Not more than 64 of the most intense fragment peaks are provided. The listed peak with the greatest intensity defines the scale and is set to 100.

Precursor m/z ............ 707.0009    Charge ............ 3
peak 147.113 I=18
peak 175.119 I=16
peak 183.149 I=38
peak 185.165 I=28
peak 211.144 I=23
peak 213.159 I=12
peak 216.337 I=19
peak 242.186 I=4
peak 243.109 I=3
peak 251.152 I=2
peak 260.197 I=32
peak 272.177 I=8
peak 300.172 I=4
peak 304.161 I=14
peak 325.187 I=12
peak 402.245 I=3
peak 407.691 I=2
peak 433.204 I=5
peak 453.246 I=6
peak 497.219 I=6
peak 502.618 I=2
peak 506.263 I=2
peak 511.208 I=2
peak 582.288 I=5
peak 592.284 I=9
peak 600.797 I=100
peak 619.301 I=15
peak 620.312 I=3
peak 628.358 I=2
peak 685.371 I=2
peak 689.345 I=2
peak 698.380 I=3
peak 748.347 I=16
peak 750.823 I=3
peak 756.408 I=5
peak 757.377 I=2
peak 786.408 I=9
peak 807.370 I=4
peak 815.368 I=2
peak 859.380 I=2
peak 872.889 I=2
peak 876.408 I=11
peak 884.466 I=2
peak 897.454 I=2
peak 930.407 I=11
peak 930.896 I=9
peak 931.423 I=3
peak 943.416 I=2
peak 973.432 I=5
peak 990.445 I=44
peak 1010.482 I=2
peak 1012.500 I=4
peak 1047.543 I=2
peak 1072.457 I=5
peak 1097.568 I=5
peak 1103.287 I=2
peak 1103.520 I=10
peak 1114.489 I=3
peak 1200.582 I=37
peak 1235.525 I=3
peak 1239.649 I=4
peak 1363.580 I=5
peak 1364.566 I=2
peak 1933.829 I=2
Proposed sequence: ADTERQNQEYQHLMDIK
Probability correct: 99%
Calculated mass: 2117.9800 Da | Bonds covered: 10 of 16 | Order not shown by the fragments: A1-N7
Peak labels: {"y2": 260.197, "y1": 147.113, "b15++": 930.407, "b11": 1363.580, "b9": 1072.457, "y6": 756.408, "y2-H2O": 242.186, "b13++": 807.370, "b12++": 750.823, "b10": 1235.525, "b8": 943.416, "y4": 506.263, "b7": 815.368, "y8": 1047.543, "y7": 884.466, "b14++": 872.889}
Apparently also in the isolation window: LVPLNQESVEER (2+, m/z 706.87): y1 175.119, b2 213.159, y2 304.161, y3 433.204, y5 619.301, y6 748.347, y7 876.408, y8 990.445, y10 1200.582

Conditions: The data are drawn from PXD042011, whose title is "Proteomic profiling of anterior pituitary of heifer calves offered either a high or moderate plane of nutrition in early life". The biological material was derived from Bos taurus. Recorded for this sample: material: anterior pituitary; treatment: high plane of nutrition; time: 21 weeks of age. Protein cleavage by trypsin. Precursors were fragmented using HCD; instrument: Q Exactive HF.